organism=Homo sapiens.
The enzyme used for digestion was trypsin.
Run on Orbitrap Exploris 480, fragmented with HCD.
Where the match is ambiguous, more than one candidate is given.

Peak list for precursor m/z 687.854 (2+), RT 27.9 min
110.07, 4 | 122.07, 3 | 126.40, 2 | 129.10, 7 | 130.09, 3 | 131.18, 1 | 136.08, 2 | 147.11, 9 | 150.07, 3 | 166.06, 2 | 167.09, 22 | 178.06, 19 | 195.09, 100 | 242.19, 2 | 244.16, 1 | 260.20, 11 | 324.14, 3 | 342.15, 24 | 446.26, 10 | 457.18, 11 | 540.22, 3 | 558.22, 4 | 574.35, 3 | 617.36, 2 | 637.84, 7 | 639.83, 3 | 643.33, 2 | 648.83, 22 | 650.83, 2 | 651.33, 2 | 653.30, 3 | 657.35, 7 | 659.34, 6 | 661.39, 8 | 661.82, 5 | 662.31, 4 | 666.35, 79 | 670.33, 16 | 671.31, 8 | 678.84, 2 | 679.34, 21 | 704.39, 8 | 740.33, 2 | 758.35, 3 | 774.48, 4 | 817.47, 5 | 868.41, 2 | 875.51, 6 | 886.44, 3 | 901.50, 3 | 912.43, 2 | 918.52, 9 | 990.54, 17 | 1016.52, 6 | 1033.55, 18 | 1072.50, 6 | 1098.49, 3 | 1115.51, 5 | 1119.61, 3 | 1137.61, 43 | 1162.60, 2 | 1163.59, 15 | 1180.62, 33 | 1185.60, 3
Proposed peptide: GHFDTLSK[Carbamyl]GELK, 90%
Mods: carbamylation on K8
Elemental formula: C60H95N17O20
Matched intensity: 57%
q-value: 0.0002
From protein: Protein S100-A12 (S100A12, P80511)
Order not fixed by the main ion series: G9-E10
Annotation: 195.09: b2, 1180.62: y10, 342.15: b3, 167.09: a2, 679.34: prec-NH3²⁺, 1033.55: y9, 1163.59: y10-NH3, 260.20: y2, 457.18: b4, 446.26: y4, 918.52: y8, 147.11: y1, 671.31: b6, 704.39: y6, 129.10: y1-H2O, 1016.52: y9-NH3, 659.34: y11²⁺, 817.47: y7, 1115.51: b10, 110.07: imm H, 558.22: b5, 324.14: b3-H2O, 758.35: b7, 1098.49: b10-NH3, 653.30: b6-H2O, 540.22: b5-H2O, 901.50: y8-NH3, 130.09: y1-NH3, 678.84: prec-H2O²⁺, 617.36: y5, 740.33: b7-H2O, 242.19: y2-H2O, 651.33: y11-NH3²⁺ 13C, 650.83: y11-NH3²⁺, 912.43: b8-NH3, 1162.60: y10-H2O